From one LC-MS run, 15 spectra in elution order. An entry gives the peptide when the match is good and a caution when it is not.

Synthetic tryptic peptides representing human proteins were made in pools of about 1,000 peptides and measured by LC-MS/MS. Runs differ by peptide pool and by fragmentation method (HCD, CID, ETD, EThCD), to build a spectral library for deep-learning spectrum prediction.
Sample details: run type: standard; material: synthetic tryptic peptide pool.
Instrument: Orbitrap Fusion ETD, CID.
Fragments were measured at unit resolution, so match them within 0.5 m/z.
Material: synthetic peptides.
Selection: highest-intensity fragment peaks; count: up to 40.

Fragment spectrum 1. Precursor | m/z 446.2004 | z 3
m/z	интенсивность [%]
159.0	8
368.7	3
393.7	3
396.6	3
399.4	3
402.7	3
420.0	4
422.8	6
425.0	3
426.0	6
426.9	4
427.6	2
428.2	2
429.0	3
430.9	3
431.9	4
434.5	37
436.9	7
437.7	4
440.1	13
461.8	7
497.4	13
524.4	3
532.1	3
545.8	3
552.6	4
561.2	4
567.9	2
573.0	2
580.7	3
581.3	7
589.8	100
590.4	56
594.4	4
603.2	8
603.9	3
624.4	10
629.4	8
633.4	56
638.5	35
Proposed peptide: ASGQAGEGHHTGDL
P(correct): 0.99
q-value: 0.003; Neutral mass: 1335.579 Da
Marked peaks:
461.8 → y9++
497.4 → y10++
589.8 → y12++
633.4 → y13++
159.0 → b2
545.8 → b12++
603.2 → b13++
624.4 → y13-H2O++

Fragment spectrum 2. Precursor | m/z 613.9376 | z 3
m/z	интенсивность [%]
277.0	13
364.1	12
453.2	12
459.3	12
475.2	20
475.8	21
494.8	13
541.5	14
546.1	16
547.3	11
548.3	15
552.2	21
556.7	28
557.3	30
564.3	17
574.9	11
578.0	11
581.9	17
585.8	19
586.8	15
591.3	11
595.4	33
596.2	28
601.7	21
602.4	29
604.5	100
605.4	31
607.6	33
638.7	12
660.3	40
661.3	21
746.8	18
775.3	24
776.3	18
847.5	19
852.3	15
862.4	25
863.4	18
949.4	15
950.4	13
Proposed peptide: KQN[Deamidated]SSIEEAC[Carbamidomethyl]QSESNK
P(correct): 0.75
Could also be: KQ[Deamidated]NSSIEEAC[Carbamidomethyl]QSESNK - 0.20
Same sequence; the site is what is uncertain.
Neutral mass: 1838.791 Da
Marked peaks under the best match:
564.3 → y5
852.3 → y7
591.3 → y10++
494.8 → b9++
574.9 → b10++
746.8 → b13++
459.3 → b4 or b8++
638.7 → b11++ or y11-H2O++
847.5 → b15++ or y15-H2O++

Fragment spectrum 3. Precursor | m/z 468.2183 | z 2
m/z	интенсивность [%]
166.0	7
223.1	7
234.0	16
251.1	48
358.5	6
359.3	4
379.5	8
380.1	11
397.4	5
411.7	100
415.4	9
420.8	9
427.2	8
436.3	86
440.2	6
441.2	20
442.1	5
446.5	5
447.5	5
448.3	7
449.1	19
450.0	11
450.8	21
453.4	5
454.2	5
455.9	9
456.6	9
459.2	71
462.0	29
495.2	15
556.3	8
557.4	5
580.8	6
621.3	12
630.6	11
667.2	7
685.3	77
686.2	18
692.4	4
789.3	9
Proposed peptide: IHEDFM[Oxidation]K
P(correct): 0.99
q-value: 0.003; Neutral mass: 934.422 Da
Marked peaks:
441.2 → y3
556.3 → y4
685.3 → y5
411.7 → y6++
251.1 → b2
380.1 → b3
495.2 → b4
789.3 → b6
667.2 → y5-H2O
234.0 → b2-NH3
223.1 → a2
459.2 → precursor-H2O++
442.1 → y3 isotope
686.2 → y5 isotope

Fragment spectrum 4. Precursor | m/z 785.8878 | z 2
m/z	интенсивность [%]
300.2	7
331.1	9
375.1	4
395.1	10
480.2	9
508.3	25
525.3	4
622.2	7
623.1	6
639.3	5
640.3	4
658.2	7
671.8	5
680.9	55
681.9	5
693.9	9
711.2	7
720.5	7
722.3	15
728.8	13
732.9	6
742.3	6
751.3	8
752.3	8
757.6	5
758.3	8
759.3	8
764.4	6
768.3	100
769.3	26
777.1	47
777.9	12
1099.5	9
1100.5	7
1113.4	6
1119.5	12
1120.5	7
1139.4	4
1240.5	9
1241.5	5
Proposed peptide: HNTVNQC[Carbamidomethyl]LTATPSK
P(correct): 0.30
Neutral mass: 1569.761 Da
Marked peaks:
331.1 → y3
1119.5 → y10
1139.4 → b10
1240.5 → b11
777.1 → precursor-H2O++
1120.5 → y10 isotope
1241.5 → b11 isotope

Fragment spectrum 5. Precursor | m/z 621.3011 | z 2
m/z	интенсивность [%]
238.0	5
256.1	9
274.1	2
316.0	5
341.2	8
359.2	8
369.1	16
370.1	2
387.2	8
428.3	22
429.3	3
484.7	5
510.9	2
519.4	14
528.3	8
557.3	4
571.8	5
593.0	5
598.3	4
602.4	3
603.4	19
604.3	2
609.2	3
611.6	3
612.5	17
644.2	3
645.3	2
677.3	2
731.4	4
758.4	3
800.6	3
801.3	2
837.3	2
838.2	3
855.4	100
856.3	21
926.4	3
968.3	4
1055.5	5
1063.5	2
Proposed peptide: VSSLPNSQIHC[Carbamidomethyl]
P(correct): 0.99
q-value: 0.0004; Neutral mass: 1240.588 Da
Marked peaks:
316.0 → y2
557.3 → y4
644.2 → y5
758.4 → y6
855.4 → y7
428.3 → y7++
968.3 → y8
484.7 → y8++
1055.5 → y9
528.3 → y9++
571.8 → y10++
274.1 → b3
387.2 → b4
598.3 → b6
926.4 → b9
1063.5 → b10
837.3 → y7-H2O
838.2 → y7-NH3
519.4 → y9-H2O++
256.1 → b3-H2O
369.1 → b4-H2O
359.2 → a4
612.5 → precursor-H2O++
370.1 → b4-H2O isotope
856.3 → y7 isotope

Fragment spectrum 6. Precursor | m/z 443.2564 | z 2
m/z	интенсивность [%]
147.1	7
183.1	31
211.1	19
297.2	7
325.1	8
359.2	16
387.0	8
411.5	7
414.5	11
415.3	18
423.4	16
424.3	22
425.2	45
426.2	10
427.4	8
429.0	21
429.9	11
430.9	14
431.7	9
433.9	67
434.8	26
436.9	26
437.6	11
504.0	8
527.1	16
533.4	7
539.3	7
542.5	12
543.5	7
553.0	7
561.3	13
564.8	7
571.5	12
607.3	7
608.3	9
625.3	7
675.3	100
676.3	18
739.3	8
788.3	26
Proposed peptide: PLNSDLVK
P(correct): 0.99
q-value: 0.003; Neutral mass: 884.498 Da
Marked peaks:
147.1 → y1
359.2 → y3
561.3 → y5
675.3 → y6
788.3 → y7
211.1 → b2
325.1 → b3
527.1 → b5
739.3 → b7
183.1 → a2
297.2 → a3
433.9 → precursor-H2O++
676.3 → y6 isotope

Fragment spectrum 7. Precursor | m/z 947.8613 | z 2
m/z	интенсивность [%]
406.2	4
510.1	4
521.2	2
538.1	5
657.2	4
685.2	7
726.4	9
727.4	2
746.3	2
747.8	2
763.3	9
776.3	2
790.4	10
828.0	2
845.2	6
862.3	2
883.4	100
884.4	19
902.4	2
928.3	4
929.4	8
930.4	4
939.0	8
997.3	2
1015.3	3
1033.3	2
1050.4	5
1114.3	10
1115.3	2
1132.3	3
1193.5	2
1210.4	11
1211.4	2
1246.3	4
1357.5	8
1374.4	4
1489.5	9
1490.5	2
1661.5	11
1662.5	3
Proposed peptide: C[Pyro-carbamidomethyl]PC[Carbamidomethyl]HFC[Carbamidomethyl]TSVNQDGDSK
P(correct): 0.75
Neutral mass: 1893.708 Da
Marked peaks:
406.2 → y4
521.2 → y5
763.3 → y7
862.3 → y8
1050.4 → y10
1210.4 → y11
747.8 → y13++
828.0 → y14++
538.1 → b4
685.2 → b5
845.2 → b6
1033.3 → b8
1132.3 → b9
1246.3 → b10
1374.4 → b11
1489.5 → b12
1661.5 → b14
746.3 → y7-NH3
1193.5 → y11-NH3
928.3 → b7-H2O
1015.3 → b8-H2O
1114.3 → b9-H2O
510.1 → a4
657.2 → a5
939.0 → precursor-H2O++
1211.4 → y11 isotope
1490.5 → b12 isotope
1662.5 → b14 isotope

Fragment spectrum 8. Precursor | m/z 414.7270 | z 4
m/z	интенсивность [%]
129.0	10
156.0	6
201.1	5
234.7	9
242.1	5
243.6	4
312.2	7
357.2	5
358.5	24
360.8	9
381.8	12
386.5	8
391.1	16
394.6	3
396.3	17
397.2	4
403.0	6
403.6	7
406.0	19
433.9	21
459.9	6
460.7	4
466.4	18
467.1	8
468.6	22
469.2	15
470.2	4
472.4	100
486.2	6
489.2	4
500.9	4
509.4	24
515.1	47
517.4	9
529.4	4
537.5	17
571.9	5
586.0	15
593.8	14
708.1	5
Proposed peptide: LKDILHLAEHQTTH
P(correct): 0.99
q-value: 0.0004; Neutral mass: 1654.879 Da
Marked peaks:
156.0 → y1
129.0 → y2++
486.2 → y4
243.6 → y4++
312.2 → y5++
468.6 → y8++
537.5 → y9++
593.8 → y10++
396.3 → y10+++
708.1 → y12++
472.4 → y12+++
515.1 → y13+++
242.1 → b2
357.2 → b3
360.8 → b6++
517.4 → b9++
586.0 → b10++
391.1 → b10+++
433.9 → b11+++ or y11+++

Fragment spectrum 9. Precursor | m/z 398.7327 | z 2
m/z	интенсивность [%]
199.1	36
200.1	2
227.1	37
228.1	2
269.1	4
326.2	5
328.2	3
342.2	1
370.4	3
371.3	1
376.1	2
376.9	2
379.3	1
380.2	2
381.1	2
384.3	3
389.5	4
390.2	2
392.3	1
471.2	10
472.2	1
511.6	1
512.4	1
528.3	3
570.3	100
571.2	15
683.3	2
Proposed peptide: IIVSDLH
P(correct): 0.98
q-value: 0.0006; Neutral mass: 795.451 Da
Marked peaks:
269.1 → y2
384.3 → y3
471.2 → y4
570.3 → y5
683.3 → y6
227.1 → b2
326.2 → b3
528.3 → b5
199.1 → a2
472.2 → y4 isotope
571.2 → y5 isotope

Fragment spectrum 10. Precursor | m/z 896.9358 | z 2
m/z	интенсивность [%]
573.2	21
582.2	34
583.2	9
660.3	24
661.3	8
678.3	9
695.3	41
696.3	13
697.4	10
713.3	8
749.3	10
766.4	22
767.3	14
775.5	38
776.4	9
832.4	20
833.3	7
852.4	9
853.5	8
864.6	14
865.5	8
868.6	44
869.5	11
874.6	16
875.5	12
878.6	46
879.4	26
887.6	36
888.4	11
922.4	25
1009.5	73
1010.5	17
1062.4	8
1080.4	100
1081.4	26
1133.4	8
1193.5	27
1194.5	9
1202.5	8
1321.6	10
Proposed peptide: ELN[Deamidated]NQIASFDSPSLEK
P(correct): 0.60
Could also be: ELNN[Deamidated]QIASFDSPSLEK - 0.35
Same sequence; the site is what is uncertain.
Neutral mass: 1791.857 Da
Marked peaks under the best match:
573.2 → y5
660.3 → y6
922.4 → y8
1009.5 → y9
1080.4 → y10
1193.5 → y11
1321.6 → y12
832.4 → y15++
713.3 → b6
1133.4 → b10
1062.4 → y10-H2O
582.2 → b5-H2O
695.3 → b6-H2O
766.4 → b7-H2O
1202.5 → b11-H2O
887.6 → precursor-H2O++
1010.5 → y9 isotope
1081.4 → y10 isotope
1194.5 → y11 isotope

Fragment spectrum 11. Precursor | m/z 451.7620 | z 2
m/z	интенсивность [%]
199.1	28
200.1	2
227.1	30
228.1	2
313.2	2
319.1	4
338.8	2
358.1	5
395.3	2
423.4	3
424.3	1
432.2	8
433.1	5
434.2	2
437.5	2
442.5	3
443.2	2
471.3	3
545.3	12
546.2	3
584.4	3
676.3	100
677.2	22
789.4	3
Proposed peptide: IIMILYH
P(correct): 0.99
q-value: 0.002; Neutral mass: 901.509 Da
Marked peaks:
319.1 → y2
432.2 → y3
545.3 → y4
676.3 → y5
338.8 → y5++
789.4 → y6
227.1 → b2
358.1 → b3
471.3 → b4
584.4 → b5
199.1 → a2
546.2 → y4 isotope
677.2 → y5 isotope

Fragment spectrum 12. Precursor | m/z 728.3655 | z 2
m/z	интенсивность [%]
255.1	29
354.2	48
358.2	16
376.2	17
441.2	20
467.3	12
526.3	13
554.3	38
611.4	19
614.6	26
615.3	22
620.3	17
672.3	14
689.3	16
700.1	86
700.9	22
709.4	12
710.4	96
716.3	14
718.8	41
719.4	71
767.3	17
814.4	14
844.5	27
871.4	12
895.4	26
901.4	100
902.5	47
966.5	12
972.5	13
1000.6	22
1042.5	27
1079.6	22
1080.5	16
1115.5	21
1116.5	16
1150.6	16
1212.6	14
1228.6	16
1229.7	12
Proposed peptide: DGQIFGAFSSSAIR
P(correct): 0.75
Neutral mass: 1454.716 Da
Marked peaks:
620.3 → y6
767.3 → y7
895.4 → y9
1042.5 → y10
689.3 → b7
672.3 → b7-NH3
1150.6 → b12-H2O
719.4 → precursor-H2O++

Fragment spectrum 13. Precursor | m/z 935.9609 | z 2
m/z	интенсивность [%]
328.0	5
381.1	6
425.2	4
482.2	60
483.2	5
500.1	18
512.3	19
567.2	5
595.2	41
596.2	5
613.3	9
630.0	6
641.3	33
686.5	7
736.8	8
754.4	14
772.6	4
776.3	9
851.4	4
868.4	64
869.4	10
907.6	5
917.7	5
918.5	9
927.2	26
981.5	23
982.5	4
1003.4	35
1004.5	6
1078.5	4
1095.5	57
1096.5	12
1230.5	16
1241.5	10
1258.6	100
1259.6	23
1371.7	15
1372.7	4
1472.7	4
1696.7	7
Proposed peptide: C[Pyro-carbamidomethyl]PSATIYNINIESHLR
P(correct): 0.70
Neutral mass: 1869.907 Da
Marked peaks:
425.2 → y3
512.3 → y4
641.3 → y5
754.4 → y6
868.4 → y7
981.5 → y8
1095.5 → y9
1258.6 → y10
630.0 → y10++
1371.7 → y11
686.5 → y11++
1472.7 → y12
736.8 → y12++
772.6 → y13++
328.0 → b3
500.1 → b5
613.3 → b6
776.3 → b7
1003.4 → b9
1230.5 → b11
1696.7 → b15
851.4 → y7-NH3
1078.5 → y9-NH3
1241.5 → y10-NH3
381.1 → b4-H2O
595.2 → b6-H2O
482.2 → b5-H2O or y8-H2O++
927.2 → precursor-H2O++
869.4 → y7 isotope
982.5 → y8 isotope
1004.5 → b9 isotope
1096.5 → y9 isotope
1259.6 → y10 isotope
1372.7 → y11 isotope

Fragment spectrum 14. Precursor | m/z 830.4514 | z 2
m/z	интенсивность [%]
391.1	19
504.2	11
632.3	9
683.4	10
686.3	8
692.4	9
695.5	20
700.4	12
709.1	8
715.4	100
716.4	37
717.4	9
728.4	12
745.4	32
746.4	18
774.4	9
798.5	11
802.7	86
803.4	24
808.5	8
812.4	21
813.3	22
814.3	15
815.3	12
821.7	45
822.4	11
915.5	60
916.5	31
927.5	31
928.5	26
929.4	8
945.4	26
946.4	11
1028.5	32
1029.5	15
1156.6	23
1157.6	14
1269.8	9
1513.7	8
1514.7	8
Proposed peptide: NEFLQLSLPTQLEK
P(correct): 0.99
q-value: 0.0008; Neutral mass: 1658.888 Da
Marked peaks:
715.4 → y6
915.5 → y8
1028.5 → y9
1156.6 → y10
1269.8 → y11
709.1 → y12++
391.1 → b3
504.2 → b4
632.3 → b5
745.4 → b6
945.4 → b8
1513.7 → b13
728.4 → b6-NH3
927.5 → b8-H2O
821.7 → precursor-H2O++
822.4 → precursor-NH3++
716.4 → y6 isotope
746.4 → b6 isotope
916.5 → y8 isotope
946.4 → b8 isotope
1029.5 → y9 isotope
1157.6 → y10 isotope
1514.7 → b13 isotope

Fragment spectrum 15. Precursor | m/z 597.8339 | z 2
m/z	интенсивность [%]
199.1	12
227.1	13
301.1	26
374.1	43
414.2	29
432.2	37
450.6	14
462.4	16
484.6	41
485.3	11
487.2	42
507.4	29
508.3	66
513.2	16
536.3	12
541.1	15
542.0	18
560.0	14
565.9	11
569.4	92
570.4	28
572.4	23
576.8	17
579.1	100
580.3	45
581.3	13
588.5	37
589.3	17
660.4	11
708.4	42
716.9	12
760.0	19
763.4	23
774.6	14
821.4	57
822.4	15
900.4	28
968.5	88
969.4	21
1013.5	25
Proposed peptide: IIM[Oxidation]ILYHLY
P(correct): 0.99
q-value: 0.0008; Neutral mass: 1193.653 Da
Marked peaks:
432.2 → y3
708.4 → y5
821.4 → y6
968.5 → y7
484.6 → y7++
227.1 → b2
374.1 → b3
487.2 → b4
763.4 → b6
900.4 → b7
450.6 → b7++
1013.5 → b8
507.4 → b8++
414.2 → y3-H2O
199.1 → a2
588.5 → precursor-H2O++
822.4 → y6 isotope
969.4 → y7 isotope